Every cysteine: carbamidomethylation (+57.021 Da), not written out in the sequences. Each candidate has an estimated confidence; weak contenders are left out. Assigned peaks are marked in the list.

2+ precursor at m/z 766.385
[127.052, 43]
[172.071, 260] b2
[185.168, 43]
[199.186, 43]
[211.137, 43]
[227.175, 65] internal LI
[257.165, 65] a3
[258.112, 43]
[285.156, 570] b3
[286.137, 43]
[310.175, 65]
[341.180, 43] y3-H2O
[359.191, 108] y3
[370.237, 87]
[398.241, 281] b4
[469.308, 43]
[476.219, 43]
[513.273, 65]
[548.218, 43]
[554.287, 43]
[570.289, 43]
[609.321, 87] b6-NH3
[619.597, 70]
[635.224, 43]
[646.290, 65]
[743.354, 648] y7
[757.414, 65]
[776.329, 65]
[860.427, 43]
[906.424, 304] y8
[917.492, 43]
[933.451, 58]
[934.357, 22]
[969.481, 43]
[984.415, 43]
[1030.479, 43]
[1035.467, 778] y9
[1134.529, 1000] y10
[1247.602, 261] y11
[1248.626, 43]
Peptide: GNLIVEYPGTEPDK, 99%
PTMs: none
Elemental formula: C68H106N16O24
Monoisotopic mass: 1530.7566 Da
Explained intensity: 77%
Cleavages seen: 7 of 13
Measured neutral mass: 1530.755 Da

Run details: In terms of species, the sample is from Actinidia chinensis. Sample conditions: material: extracellular vesicles from pollen; treatment: germinated pollen; medium: germination medium (10% sucrose, boric acid, calcium nitrate). The proteins underwent trypsin digestion. Measurements were performed with TripleTOF 6600 as the instrument.